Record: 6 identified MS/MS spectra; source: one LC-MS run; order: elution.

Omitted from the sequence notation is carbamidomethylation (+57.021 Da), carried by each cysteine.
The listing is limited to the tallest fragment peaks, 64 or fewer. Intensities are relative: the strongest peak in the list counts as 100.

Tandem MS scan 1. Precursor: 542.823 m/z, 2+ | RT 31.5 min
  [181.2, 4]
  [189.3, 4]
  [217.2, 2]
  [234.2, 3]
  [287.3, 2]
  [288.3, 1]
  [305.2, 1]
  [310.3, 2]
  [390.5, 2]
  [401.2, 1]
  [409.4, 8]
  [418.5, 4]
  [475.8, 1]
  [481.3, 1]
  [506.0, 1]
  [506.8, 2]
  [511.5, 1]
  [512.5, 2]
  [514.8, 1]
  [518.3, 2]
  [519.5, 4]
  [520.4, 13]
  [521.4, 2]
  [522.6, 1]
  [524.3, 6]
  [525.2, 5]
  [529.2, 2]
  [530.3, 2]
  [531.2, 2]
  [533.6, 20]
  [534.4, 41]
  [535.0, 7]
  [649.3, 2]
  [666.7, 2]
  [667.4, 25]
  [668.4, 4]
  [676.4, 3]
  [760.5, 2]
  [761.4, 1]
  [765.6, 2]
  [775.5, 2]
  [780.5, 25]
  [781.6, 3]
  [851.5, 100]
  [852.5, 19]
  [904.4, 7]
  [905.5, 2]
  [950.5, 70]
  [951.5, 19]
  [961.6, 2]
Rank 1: K(+6.02)VALEEVER(+6.02)
Conf.: secure, 99%
Peak identities:
181.2  y1
409.4  y3
667.4  y5
780.5  y6
851.5  y7
950.5  y8
234.2  b2
418.5  b4
676.4  b6
775.5  b7
904.4  b8
520.4  y4-H2O
530.3  b5-NH3
519.5  a5
533.6  parent-H2O++
521.4  y4-H2O iso1
668.4  y5 iso1
781.6  y6 iso1
852.5  y7 iso1
905.5  b8 iso1
951.5  y8 iso1

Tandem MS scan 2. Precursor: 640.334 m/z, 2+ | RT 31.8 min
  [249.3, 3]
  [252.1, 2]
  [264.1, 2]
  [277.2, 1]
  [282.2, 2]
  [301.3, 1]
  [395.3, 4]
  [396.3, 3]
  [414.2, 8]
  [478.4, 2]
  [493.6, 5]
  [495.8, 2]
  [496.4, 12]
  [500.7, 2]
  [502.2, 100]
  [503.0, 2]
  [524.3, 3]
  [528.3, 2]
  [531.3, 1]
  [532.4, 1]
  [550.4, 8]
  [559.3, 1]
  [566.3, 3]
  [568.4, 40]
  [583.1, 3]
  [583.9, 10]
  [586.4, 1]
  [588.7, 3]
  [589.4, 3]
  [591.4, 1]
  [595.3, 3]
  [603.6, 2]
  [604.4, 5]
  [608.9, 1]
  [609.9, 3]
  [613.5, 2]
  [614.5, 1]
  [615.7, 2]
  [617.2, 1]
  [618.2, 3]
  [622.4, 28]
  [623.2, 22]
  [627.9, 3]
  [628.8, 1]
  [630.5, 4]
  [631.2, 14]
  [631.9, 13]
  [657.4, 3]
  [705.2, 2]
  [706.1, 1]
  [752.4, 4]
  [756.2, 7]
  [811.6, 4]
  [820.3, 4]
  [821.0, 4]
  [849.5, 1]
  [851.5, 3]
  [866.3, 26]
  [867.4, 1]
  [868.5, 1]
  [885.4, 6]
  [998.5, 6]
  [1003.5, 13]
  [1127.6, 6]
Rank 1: LYHNEVEIEK(+6.02)
Conf.: secure, 99%
Peak identities:
395.3  y3
524.3  y4
752.4  y6
866.3  y7
1003.5  y8
502.2  y8++
583.9  y9++
414.2  b3
657.4  b5
756.2  b6
885.4  b7
998.5  b8
1127.6  b9
249.3  a2
631.2  parent-H2O++

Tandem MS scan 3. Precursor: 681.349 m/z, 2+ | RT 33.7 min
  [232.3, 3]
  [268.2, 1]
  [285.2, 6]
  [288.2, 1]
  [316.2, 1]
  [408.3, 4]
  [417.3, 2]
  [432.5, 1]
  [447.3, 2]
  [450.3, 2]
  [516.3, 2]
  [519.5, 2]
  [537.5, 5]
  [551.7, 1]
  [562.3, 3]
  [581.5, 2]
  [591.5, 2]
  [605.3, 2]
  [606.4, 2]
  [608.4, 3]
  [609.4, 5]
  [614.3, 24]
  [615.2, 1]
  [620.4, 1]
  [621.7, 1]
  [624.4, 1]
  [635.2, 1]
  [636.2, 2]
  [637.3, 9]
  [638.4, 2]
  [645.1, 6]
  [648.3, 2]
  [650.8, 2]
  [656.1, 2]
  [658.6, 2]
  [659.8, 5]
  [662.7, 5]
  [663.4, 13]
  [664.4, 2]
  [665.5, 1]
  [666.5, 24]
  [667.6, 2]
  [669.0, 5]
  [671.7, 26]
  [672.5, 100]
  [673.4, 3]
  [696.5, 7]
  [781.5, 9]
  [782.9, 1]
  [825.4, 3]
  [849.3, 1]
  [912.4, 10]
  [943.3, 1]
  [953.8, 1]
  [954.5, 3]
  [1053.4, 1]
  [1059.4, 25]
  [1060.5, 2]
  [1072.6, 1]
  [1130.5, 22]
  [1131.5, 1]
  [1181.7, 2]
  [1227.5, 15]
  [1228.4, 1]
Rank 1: K(+6.02)PAFMDEEVQR(+6.02)
Conf.: secure, 99%
Peak identities:
408.3  y3
537.5  y4
666.5  y5
781.5  y6
912.4  y7
1059.4  y8
1130.5  y9
1227.5  y10
614.3  y10++
232.3  b2
581.5  b5
696.5  b6
825.4  b7
954.5  b8
648.3  y5-H2O
285.2  b3-H2O
672.5  parent-H2O++
667.6  y5 iso1
1060.5  y8 iso1
1131.5  y9 iso1
1228.4  y10 iso1

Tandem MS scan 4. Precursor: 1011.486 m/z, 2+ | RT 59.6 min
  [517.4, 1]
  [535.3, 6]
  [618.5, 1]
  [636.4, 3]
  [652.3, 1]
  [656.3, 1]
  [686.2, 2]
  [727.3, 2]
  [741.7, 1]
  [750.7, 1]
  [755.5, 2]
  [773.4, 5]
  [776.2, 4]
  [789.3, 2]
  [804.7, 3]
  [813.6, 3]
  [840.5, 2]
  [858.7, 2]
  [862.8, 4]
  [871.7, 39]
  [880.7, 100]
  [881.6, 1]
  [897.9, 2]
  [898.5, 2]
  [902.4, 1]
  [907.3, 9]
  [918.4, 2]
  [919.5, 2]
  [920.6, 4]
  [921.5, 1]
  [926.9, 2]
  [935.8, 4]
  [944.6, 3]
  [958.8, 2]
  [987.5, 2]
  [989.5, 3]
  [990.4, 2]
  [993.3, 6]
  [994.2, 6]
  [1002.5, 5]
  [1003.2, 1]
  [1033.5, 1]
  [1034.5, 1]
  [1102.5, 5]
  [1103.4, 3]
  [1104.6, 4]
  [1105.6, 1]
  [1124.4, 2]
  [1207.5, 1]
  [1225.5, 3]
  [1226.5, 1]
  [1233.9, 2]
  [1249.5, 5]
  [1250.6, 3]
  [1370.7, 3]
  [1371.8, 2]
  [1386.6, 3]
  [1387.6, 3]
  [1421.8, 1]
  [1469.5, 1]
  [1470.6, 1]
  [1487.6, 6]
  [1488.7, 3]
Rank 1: FDPYEHEALFHTPVEGK(+6.02)
Conf.: secure, 99%
Peak identities:
535.3  y5
636.4  y6
773.4  y7
920.6  y8
1104.6  y10
1370.7  y12
880.7  y15++
918.4  b7
989.5  b8
1102.5  b9
1249.5  b10
1386.6  b11
1487.6  b12
907.3  b15++
871.7  y15-H2O++
1002.5  parent-H2O++
921.5  y8 iso1
990.4  b8 iso1
1103.4  b9 iso1
1105.6  y10 iso1
1250.6  b10 iso1
1371.8  y12 iso1
1387.6  b11 iso1
1488.7  b12 iso1

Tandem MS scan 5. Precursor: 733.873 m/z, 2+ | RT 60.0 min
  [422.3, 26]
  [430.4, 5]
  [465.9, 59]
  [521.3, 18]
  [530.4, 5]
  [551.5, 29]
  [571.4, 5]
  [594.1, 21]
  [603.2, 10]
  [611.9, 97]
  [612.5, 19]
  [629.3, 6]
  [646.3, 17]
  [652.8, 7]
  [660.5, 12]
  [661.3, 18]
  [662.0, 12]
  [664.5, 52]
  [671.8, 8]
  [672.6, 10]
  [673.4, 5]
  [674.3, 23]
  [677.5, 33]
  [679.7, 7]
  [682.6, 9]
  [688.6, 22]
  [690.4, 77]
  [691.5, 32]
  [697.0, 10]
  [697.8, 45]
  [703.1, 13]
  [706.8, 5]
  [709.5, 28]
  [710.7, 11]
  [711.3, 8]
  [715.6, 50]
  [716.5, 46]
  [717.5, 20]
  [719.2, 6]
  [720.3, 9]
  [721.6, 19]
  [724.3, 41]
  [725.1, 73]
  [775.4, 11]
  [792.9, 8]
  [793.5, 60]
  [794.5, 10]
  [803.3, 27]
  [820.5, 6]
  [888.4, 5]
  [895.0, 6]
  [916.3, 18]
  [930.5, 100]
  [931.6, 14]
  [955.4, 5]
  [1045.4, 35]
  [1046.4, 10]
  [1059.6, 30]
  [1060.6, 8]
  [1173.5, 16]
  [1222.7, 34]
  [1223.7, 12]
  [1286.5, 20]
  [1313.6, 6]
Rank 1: LMYEHELEQLR(+6.02)
Conf.: secure, 99%
Peak identities:
422.3  y3
551.5  y4
664.5  y5
793.5  y6
930.5  y7
465.9  y7++
1059.6  y8
530.4  y8++
1222.7  y9
611.9  y9++
677.5  y10++
674.3  b5
803.3  b6
1045.4  b8
1173.5  b9
888.4  a7
725.1  parent-H2O++
794.5  y6 iso1
931.6  y7 iso1
1046.4  b8 iso1
1060.6  y8 iso1
1223.7  y9 iso1

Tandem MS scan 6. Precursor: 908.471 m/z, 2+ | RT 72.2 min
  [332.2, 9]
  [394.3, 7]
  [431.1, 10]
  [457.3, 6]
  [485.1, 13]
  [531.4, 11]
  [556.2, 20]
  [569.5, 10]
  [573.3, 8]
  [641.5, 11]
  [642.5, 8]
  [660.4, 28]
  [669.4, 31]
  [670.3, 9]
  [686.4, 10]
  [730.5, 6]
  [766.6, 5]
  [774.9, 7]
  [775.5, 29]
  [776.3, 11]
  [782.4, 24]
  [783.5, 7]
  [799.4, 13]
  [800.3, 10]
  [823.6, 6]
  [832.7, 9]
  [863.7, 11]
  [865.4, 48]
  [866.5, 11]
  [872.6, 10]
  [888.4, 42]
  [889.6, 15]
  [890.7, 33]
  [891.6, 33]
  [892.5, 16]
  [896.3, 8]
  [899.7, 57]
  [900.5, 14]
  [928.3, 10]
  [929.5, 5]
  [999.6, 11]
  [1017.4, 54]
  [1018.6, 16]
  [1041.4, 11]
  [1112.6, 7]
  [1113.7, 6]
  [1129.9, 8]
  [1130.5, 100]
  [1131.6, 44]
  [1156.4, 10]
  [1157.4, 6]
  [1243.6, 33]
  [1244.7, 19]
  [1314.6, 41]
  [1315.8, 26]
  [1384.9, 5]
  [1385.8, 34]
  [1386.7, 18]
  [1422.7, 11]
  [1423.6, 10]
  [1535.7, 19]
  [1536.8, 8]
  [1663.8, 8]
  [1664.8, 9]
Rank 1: CGNVAAILELDEHLQK(+6.02)
Conf.: secure, 99%
Peak identities:
394.3  y3
531.4  y4
660.4  y5
775.5  y6
888.4  y7
1017.4  y8
1130.5  y9
1243.6  y10
1314.6  y11
1385.8  y12
431.1  b4
573.3  b6
686.4  b7
799.4  b8
928.3  b9
1041.4  b10
1156.4  b11
1422.7  b13
1535.7  b14
1663.8  b15
1112.6  y9-H2O
485.1  b5-NH3
556.2  b6-NH3
899.7  parent-H2O++
776.3  y6 iso1
889.6  y7 iso1
929.5  b9 iso1
1018.6  y8 iso1
1113.7  y9-H2O iso1
1131.6  y9 iso1
1157.4  b11 iso1
1244.7  y10 iso1
1315.8  y11 iso1
1386.7  y12 iso1
1423.6  b13 iso1
1536.8  b14 iso1
1664.8  b15 iso1

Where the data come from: The sample derives from Mus musculus. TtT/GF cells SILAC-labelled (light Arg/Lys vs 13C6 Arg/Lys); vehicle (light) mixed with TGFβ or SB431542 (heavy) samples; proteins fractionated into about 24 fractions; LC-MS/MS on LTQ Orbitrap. Recorded for this sample: strain: TtT/GF; material: cultured cells; silac mix: vehicle (light) and SB431542 TGFβ receptor I inhibitor (heavy); fraction: fraction 5. Cleavage enzyme: trypsin. Recorded on LTQ Orbitrap. Fragment tolerance: 0.5 m/z.